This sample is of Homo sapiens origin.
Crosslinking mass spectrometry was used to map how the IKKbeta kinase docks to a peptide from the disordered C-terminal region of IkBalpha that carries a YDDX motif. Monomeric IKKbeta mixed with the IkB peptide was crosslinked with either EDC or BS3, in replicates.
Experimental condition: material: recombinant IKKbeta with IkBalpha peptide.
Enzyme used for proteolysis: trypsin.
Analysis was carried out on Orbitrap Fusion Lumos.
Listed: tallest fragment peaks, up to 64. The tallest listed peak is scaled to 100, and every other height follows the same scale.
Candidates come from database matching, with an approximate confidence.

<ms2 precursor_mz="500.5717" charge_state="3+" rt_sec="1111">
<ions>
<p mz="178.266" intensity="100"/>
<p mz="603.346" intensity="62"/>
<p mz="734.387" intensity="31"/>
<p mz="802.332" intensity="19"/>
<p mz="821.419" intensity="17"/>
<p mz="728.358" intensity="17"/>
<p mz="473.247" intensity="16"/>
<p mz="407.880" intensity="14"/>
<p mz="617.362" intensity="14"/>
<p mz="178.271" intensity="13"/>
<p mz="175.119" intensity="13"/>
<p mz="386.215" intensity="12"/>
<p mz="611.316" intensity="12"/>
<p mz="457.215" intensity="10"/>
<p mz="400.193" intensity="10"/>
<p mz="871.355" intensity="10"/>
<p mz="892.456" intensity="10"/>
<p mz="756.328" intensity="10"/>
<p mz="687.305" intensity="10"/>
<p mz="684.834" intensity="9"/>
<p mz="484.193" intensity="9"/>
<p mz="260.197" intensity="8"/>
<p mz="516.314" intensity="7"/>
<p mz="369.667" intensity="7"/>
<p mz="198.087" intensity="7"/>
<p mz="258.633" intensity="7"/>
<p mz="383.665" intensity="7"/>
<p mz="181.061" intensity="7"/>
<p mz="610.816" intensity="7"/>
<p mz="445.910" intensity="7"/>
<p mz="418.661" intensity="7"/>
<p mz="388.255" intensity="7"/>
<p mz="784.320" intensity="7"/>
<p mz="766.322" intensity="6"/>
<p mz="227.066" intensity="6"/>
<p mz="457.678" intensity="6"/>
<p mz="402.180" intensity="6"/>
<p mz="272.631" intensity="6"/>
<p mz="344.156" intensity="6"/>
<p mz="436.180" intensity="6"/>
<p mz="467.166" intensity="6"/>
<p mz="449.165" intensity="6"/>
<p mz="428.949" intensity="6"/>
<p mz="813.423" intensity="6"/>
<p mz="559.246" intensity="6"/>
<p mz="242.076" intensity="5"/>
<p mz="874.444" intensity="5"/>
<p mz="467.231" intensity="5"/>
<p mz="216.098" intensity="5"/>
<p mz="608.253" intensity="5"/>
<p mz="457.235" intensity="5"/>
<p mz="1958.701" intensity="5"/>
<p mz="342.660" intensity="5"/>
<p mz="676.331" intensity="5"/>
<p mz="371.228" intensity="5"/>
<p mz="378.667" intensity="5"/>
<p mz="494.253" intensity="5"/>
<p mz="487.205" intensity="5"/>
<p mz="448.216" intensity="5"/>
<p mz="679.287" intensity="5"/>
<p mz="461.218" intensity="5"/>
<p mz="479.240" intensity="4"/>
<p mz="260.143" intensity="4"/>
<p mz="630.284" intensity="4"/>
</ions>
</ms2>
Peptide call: MKNSM(ox)ASMSQQLK [firm]
Theoretical neutral mass: 1498.6942 Da; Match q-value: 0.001; Protein match: Inhibitor of nuclear factor kappa-B kinase subunit beta (IKBKB, O14920); Residues: 468-480; Protein's organism: Homo sapiens; Residues the ladder does not order: N3-S4, L12-K13
Peak labels: 260.143 = b2 | 260.197 = y2 | 344.156 = internal SQQ | 371.228 = y3-NH3 | 383.665 = b7 2+ | 388.255 = y3 | 461.218 = b4 | 479.240 = prec-CH4SO 3+ | 484.193 = b9-NH3 2+ | 516.314 = y4 | 603.346 = y5 | 608.253 = b5 | 679.287 = b6 | 684.834 = y12 2+ | 734.387 = y6 | 766.322 = b7 | 821.419 = y7 | 874.444 = y8-H2O | 892.456 = y8